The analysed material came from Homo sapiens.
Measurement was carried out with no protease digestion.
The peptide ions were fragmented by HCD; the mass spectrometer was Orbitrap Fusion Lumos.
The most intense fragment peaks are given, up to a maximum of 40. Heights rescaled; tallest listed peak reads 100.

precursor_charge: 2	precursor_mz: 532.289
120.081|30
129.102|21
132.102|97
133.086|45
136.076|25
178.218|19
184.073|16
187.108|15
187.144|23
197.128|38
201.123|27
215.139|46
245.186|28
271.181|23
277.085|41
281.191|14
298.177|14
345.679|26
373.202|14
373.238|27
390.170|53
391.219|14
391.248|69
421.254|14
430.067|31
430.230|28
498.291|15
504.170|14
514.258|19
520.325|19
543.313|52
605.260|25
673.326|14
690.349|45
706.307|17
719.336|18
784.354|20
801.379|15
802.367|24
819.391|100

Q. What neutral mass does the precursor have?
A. It comes to 1062.563 Da, via (m/z − 1.00728) × 2.

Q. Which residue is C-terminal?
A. Leucine or isoleucine (L/I).

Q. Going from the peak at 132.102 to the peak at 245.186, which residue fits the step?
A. gap=113.084; residue=leucine or isoleucine (L/I); residue mass=113.084

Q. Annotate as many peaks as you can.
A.
y1 132.102
y2 245.186
b2 215.139
b4 430.230
b5 543.313
b6 690.349
b7 819.391
b2-18 197.128
b3-18 298.177
b6-17 673.326
b7-18 801.379
b7-17 802.367
a2 187.144
M(ox)E internal 277.085
IM(ox)E internal 390.170

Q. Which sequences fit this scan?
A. LTTNIM(ox)EIL
Confidence: 99%

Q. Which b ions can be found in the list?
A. b2, b4, b5, b6 and b7.